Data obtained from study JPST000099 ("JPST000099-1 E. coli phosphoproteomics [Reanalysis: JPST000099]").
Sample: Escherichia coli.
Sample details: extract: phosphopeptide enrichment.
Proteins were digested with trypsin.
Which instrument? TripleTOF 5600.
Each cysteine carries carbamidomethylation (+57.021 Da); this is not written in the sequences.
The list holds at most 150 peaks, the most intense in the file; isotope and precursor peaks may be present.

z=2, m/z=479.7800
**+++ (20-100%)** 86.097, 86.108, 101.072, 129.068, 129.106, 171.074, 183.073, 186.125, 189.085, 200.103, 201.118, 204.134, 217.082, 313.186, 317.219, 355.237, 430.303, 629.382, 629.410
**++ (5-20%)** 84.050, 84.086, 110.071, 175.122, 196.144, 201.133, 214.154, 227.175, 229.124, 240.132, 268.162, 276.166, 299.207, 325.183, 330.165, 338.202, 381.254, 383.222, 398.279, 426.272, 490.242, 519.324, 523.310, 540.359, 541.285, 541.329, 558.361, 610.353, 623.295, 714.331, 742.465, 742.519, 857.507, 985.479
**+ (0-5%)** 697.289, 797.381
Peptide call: TDIAQLLGK [0.99]
Mods: none
Chemical formula: C42H75N11O14
Monoisotopic mass: 957.5495 Da
Mass error: -4.2 ppm
Precursor neutral mass: 957.545 Da
Order taken from the database: G8-K9
Matched peaks: 86.097 [Imm-L/I], 217.082 [b2], 204.134 [y2], 313.186 [internal IAQ], 317.219 [y3], 430.303 [y4], 101.072 [Imm-Q], 189.085 [a2], 355.237 [internal QLL], 186.125 [y2-H2O], 558.361 [y5], 330.165 [b3], 541.329 [y5-NH3], 426.272 [internal IAQL], 299.207 [y3-H2O], 857.507 [y8]